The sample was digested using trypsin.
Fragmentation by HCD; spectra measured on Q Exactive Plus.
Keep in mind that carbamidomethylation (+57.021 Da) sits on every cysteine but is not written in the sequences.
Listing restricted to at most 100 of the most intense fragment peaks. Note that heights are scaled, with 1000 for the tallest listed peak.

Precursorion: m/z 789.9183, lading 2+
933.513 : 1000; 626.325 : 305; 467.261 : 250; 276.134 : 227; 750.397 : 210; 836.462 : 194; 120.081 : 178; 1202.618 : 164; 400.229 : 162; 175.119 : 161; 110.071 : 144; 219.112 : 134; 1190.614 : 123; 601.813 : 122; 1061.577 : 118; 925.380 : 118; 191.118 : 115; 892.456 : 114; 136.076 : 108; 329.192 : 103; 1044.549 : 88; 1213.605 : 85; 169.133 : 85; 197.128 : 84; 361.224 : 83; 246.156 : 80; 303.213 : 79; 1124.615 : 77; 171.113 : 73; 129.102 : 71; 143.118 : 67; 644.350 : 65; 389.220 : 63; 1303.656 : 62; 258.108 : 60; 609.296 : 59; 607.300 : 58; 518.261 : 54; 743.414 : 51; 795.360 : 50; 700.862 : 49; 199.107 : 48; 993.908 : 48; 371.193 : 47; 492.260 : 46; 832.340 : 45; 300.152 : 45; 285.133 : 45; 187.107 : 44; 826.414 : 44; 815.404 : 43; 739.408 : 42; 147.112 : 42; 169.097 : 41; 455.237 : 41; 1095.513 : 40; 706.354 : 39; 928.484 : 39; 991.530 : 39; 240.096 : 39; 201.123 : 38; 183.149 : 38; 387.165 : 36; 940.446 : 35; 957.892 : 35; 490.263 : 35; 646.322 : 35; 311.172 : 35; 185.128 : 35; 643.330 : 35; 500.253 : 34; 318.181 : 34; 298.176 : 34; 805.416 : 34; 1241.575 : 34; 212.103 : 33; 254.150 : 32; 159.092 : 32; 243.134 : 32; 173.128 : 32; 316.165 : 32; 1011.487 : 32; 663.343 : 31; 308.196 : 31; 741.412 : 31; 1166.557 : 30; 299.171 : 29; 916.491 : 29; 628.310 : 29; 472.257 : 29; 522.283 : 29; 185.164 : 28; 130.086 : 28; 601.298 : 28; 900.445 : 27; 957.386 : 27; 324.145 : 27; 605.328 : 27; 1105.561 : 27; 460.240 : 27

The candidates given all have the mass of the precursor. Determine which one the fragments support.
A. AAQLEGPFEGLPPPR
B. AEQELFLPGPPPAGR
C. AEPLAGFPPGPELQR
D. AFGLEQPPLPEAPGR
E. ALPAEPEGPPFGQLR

Answer: D
b and y ions matched to peaks: 1 for A, 3 for B, 1 for C, 15 for D and 2 for E.

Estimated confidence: 99%
Explained peaks: 120.08 [imm(F)]; 143.12 [GL-CO internal]; 169.10 [AP internal]; 171.11 [GL internal]; 175.12 [y1]; 191.12 [a2]; 219.11 [b2]; 240.10 [EQ-H2O internal]; 243.13 [LE internal]; 258.11 [EQ internal]; 276.13 [b3]; 308.20 [PPL internal]; 318.18 [FGL internal]; 329.19 [y3]; 361.22 [a4]; 371.19 [LEQ internal]; 389.22 [b4]; 400.23 [y4]; 467.26 [y9^2+]; 490.26 [a5]; 500.25 [b5-H2O]; 518.26 [b5]; 522.28 [y10-H2O^2+]; 605.33 [PPLPEA internal]; 609.30 [y6-NH3]; 626.33 [y6]; 628.31 [b6-H2O]; 646.32 [b6]; 739.41 [y7]; 836.46 [y8]; 916.49 [y9-NH3]; 933.51 [y9]; 1044.55 [y10-NH3]; 1061.58 [y10]; 1190.61 [y11]